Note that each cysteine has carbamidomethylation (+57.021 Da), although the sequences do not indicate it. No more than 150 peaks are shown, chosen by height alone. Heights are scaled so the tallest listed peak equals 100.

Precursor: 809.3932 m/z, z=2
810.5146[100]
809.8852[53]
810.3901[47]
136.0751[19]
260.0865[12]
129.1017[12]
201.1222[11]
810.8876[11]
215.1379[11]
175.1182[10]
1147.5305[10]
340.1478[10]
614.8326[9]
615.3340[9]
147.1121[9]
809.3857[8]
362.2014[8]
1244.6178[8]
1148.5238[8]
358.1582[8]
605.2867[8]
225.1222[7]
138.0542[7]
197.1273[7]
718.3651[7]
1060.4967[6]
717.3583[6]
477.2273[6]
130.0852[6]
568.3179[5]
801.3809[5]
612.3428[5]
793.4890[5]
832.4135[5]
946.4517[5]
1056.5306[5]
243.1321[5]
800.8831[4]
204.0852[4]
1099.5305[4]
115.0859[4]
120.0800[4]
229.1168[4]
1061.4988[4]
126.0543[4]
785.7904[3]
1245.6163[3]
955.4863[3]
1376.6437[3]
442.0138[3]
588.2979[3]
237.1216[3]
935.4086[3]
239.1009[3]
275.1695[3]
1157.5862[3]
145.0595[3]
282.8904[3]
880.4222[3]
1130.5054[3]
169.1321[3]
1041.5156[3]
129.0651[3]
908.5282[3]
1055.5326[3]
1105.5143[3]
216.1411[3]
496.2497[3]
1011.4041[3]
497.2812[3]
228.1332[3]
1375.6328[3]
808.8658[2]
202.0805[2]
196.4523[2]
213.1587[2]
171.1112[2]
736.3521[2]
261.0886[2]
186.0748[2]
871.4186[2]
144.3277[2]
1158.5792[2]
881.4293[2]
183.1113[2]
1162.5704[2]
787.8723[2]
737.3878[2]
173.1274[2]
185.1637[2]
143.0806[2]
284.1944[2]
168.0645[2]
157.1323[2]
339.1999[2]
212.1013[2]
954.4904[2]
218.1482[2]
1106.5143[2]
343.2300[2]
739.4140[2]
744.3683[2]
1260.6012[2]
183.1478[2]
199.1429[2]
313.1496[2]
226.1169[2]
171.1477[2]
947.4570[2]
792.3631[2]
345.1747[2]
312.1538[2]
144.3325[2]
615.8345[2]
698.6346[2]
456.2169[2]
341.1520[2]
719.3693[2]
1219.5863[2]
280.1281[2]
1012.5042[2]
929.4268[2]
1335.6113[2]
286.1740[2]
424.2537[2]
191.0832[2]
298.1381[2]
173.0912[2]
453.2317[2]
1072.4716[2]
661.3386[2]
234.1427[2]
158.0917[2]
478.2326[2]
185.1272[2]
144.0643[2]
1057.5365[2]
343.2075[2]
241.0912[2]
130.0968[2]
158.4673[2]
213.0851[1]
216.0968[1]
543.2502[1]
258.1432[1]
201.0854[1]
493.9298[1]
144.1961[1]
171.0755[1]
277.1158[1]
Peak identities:
147.1121	y1+
218.1482	y2+
275.1695	y3+
362.2014	y4+
477.2273	y5+
605.2867	y6+
718.3651	y7+
832.4135	y8+
946.4517	y9+
1060.4967	y10+
1147.5305	y11+
1260.6012	y12+
1375.6328	y13+
243.1321	b2+
358.1582	b3+
129.1017	y1-H2O+
130.0852	y1-NH3+
201.1222	y2-NH3+
258.1432	y3-NH3+
345.1747	y4-NH3+
929.4268	y9-NH3+
1130.5054	y11-NH3+
736.3521	y14-NH3++
225.1222	b2-H2O+
340.1478	b3-H2O+
453.2317	b4-H2O+
215.1379	a2+
809.3857	p++
216.0968	int(SGA)
260.0865	int(DSG)
456.2169	int(NNNL)
216.1411	a2+ M+1
261.0886	int(DSG) M+1
341.1520	b3-H2O+ M+1
478.2326	y5+ M+1
719.3693	y7+ M+1
947.4570	y9+ M+1
1061.4988	y10+ M+1
1148.5238	y11+ M+1
1376.6437	y13+ M+1
Assignment: ELDLSNNNLQDSGAK
Assignment confidence: 99%
Elemental formula: C65H108N20O28
Calculated mass: 1616.7642 Da
Precursor error: +4.7 ppm
Bonds covered: 13 of 14
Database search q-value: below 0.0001
Species: Sparus aurata
Neutral mass: 1616.772 Da

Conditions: The sample is from Sparus aurata. Sample details: material: skin mucus; treatment: hypoxia. Protein digestion was performed with trypsin. Instrument for these spectra: Q Exactive.